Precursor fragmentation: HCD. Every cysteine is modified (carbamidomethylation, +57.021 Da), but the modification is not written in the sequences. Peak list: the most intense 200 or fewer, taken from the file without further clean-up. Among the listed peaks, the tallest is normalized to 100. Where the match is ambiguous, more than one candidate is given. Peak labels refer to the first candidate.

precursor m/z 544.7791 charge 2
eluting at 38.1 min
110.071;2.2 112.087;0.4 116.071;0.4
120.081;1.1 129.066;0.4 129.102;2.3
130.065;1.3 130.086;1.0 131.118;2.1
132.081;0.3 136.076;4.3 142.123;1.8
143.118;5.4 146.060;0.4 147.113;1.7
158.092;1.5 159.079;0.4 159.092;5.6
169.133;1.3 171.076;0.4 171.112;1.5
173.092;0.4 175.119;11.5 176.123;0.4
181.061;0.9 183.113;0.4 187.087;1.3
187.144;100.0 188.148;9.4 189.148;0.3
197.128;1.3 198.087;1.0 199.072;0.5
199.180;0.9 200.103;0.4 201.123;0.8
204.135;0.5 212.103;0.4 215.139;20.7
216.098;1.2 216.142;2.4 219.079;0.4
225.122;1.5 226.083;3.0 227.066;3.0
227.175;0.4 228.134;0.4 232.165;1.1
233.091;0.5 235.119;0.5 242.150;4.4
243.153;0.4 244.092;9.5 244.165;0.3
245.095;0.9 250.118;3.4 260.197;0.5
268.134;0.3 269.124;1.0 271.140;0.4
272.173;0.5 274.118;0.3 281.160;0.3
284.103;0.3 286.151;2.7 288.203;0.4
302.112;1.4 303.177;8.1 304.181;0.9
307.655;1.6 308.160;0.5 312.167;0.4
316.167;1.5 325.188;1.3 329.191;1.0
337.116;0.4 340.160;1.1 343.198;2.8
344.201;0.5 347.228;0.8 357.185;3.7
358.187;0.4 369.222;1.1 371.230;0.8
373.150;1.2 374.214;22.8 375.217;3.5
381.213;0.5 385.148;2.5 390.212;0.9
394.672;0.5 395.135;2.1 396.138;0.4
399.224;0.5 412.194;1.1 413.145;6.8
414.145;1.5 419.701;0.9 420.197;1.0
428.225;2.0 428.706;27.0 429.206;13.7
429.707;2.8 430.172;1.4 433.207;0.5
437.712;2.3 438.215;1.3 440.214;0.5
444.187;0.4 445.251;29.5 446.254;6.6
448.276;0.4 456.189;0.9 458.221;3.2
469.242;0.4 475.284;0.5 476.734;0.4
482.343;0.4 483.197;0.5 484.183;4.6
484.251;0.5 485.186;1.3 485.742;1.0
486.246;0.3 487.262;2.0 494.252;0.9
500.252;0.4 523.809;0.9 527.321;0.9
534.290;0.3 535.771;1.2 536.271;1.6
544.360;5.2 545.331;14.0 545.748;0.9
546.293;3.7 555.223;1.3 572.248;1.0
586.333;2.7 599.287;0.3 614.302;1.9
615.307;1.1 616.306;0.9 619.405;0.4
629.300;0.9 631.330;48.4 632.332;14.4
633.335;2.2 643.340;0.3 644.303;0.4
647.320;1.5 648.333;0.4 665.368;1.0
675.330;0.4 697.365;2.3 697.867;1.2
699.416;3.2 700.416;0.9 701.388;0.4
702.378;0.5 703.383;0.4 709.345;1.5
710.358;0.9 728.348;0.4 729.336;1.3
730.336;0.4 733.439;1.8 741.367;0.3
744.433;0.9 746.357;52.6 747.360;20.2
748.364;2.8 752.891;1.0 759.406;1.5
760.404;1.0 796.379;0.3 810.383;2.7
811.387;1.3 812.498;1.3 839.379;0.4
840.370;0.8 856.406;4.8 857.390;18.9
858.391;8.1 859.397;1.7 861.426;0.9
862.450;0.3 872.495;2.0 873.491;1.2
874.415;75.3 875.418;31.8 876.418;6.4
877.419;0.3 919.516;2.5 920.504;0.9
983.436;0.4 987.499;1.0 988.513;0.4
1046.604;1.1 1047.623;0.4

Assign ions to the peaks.
y1 at 175.119, y2 at 303.177, y3 at 374.214, y4 at 445.251, y5 at 631.330, y5^2 at 316.167, y6 at 746.357, y7 at 874.415, y7^2 at 437.712, y8 at 987.499, y8^2 at 494.252, b2 at 215.139, b3 at 343.198, b4 at 458.221, b5 at 644.303, y1-17 at 158.092, y2-17 at 286.151, y3-17 at 357.185, y4-17 at 428.225, y5-17 at 614.302, y5-17^2 at 307.655, y6-18 at 728.348, y6-17 at 729.336, y7-18 at 856.406, y7-17 at 857.390, y7-18^2 at 428.706, y8-17^2 at 485.742, b2-18 at 197.128, b3-18 at 325.188, b4-18 at 440.214, a2 at 187.144, a5 at 616.306, p-18^2 at 535.771, int(AQ) at 200.103, int(QD-28) at 216.098, int(LQ) at 242.150, int(QD) at 244.092, int(AAQ) at 271.140, int(DW-28) at 274.118, int(DW) at 302.112, int(DWA) at 373.150, int(QDW) at 430.172, int(DWAA) at 444.187, imm(R-17) at 112.087, imm(W) at 159.092, y1 isotope at 176.123, a2 isotope at 188.148, b2 isotope at 216.142, int(LQ) isotope at 243.153, int(QD) isotope at 245.095, y2 isotope at 304.181, y5-17^2 isotope at 308.160, b3 isotope at 344.201, y3-17 isotope at 358.187, y3 isotope at 375.217, y7-18^2 isotope at 429.206, y7-18^2 2nd isotope at 429.707, y7^2 isotope at 438.215, y4 isotope at 446.254, y8-17^2 isotope at 486.246, y5-17 isotope at 615.307, y5 isotope at 632.332, y5 2nd isotope at 633.335, y6-17 isotope at 730.336, y6 isotope at 747.360, y6 2nd isotope at 748.364, y7-17 isotope at 858.391, y7-17 2nd isotope at 859.397, y7 isotope at 875.418, y7 2nd isotope at 876.418, y7 3rd isotope at 877.419

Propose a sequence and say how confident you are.
TLQDWAAQR
Confidence: 99%

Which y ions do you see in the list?
y1, y2, y3, y4, y5, y6, y7 and y8.

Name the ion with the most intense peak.
It is a2 at m/z 187.144: the first 2 residues (TL), charge 1+, minus CO.